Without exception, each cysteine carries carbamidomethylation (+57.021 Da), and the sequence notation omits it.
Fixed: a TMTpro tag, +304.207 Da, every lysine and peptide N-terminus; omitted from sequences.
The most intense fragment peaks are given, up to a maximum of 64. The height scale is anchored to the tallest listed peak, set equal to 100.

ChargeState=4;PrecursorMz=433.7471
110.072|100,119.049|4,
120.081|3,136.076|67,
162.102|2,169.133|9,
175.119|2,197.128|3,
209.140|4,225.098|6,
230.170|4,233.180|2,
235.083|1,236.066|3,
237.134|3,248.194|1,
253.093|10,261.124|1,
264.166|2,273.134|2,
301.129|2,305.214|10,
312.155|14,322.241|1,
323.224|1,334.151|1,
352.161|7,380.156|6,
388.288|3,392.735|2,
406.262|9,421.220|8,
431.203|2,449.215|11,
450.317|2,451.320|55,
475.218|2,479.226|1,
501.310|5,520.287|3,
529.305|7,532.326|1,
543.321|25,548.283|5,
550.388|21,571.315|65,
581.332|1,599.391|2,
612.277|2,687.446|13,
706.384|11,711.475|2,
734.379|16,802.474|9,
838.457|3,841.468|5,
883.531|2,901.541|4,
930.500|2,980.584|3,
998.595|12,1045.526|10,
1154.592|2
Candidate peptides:
1) EHYPVDHVK - confident, 99%
Molecular formula: C67[13C]14H124N16[15N]4O21
Mass error: -0.5 ppm
Intensity explained: 87%
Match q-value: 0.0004
Protein: Ribosome quality control complex subunit NEMF (NEMF, A0A9F2KWQ3)
Species: Python bivittatus
Precursor neutral mass: 1730.959 Da
Identified fragments: imm H (110.072); imm Y (136.076); b2 (571.315); y1 (451.320); a2 (543.321); y2 (550.388); b3 (734.379); internal PVD (312.155); y3 (687.446); y6 (998.595); internal PVDH (449.215); a3 (706.384); b6 (1045.526); internal DH (253.093); whole tag (305.214); y4 (802.474); internal PV-28 (169.133); a1 (406.262); internal VDH (352.161); internal DH-28 (225.098); internal PVDHV (548.283); internal HV-28 (209.140); y5 (901.541); internal PV (197.128); internal HV (237.134); y6-18 (980.584); internal HY (301.129); b5 (930.500); internal YPVD (475.218); internal HY-28 (273.134); y5-18 (883.531); y4-18^2+ (392.735); internal YP (261.124); y7^2+ (581.332)

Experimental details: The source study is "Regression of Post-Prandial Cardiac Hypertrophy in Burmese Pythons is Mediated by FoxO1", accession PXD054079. Sample organism: Python bivittatus. Recorded for this sample: material: heart ventricle tissue; mixed: pooled feeding timepoints (TMT multiplex). Peptides were produced with trypsin as the protease. Acquired on Q Exactive HF-X. The software merged each recognised isotope cluster into one peak at charge 1.